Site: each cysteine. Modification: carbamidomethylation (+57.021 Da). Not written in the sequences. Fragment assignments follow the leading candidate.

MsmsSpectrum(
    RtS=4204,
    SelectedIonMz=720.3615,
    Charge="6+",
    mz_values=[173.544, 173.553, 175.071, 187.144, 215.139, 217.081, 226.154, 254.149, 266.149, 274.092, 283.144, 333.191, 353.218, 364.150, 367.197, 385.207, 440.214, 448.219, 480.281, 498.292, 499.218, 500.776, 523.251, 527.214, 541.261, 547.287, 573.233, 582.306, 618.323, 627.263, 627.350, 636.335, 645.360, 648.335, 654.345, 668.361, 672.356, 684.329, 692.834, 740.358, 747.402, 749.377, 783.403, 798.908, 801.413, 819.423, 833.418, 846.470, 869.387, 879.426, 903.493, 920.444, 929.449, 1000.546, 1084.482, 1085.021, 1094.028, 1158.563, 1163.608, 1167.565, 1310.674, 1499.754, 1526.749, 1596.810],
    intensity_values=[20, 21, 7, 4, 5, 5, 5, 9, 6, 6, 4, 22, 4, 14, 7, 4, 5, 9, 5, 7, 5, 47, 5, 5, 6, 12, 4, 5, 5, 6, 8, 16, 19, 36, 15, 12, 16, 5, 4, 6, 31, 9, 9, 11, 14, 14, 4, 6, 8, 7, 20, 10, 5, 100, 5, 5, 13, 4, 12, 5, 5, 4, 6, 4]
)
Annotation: 333.191: y2, 448.219: y3, 547.287: y4, 648.335: y5, 747.402: y6, 846.470: y7, 903.493: y8, 1000.546: y9, 500.776: y9^2, 1163.608: y10, 582.306: y10^2, 1310.674: y11, 1526.749: y13, 175.071: b2, 672.356: b7, 819.423: b8, 440.214: b5-H2O, 541.261: b6-H2O, 654.345: b7-H2O, 801.413: b8-H2O, 187.144: int TL-CO, 215.139: int TL, 217.081: int SE, 254.149: int PGV, 353.218: int PGVV, 364.150: int TDF, 385.207: int PSVT, 498.292: int PSVTL, 527.214: int TDFY, 627.263: int PPSSEE, 645.360: int PSVTLF
Possible sequences:
#1 SSPSVTLFPPSSEELETNKATLVCTITDFYPGVVTVDWK with an M+2 precursor, 80%
#2 SSPSVTLFPPSSEELETN[+0.9840]KATLVCTITDFYPGVVTVDWK with an M+1 precursor, 10%
Deamidation and a 13C precursor both add about 1 Da.

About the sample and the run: Sample source (organism): Mus musculus. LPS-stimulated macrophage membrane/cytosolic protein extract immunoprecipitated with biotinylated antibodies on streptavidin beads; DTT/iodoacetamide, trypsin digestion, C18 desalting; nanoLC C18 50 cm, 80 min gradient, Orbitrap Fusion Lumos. Sample details: material: macrophage protein extract; treatment: LPS stimulation overnight; dose: 500 ng/ml LPS; extract: immunoprecipitation with biotinylated monoclonal antibody. Digestion of the proteins employed trypsin. Measured on Orbitrap Fusion Lumos (HCD).